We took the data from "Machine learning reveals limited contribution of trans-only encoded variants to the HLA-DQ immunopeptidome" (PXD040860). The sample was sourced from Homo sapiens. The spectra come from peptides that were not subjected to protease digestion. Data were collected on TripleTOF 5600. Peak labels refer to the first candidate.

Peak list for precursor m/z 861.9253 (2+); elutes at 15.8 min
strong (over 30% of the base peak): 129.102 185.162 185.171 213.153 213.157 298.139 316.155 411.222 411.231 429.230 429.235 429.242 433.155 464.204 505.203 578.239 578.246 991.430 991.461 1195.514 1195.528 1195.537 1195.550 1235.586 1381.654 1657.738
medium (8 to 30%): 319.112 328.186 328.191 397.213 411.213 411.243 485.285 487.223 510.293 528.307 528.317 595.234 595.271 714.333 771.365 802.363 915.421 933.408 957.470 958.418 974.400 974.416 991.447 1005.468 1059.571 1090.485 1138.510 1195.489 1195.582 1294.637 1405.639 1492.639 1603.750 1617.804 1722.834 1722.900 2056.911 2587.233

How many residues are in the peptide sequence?
16 residues.

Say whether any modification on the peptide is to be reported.
No, none to report.

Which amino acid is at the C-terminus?
Serine, i.e. S.

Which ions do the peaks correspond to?
185.162 -> a2+, 213.157 -> b2+, 298.139 -> internal VDT-H2O, 316.155 -> internal VDT, 328.186 -> b3+, 411.222 -> b4-H2O+, 429.235 -> b4+, 464.204 -> y4+, 487.223 -> y9-H2O++, 510.293 -> b5-H2O+, 528.307 -> b5+, 578.239 -> y5+, 802.363 -> y7-NH3+, 974.400 -> y9-NH3+, 991.430 -> y9+, 1138.510 -> y10+, 1195.528 -> y11+, 1294.637 -> y12+, 1492.639 -> y14-H2O+, 1617.804 -> b15+, 1722.834 -> precursor+

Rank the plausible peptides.
1) IVDTVGFGDQINKDDS (confidence 99%)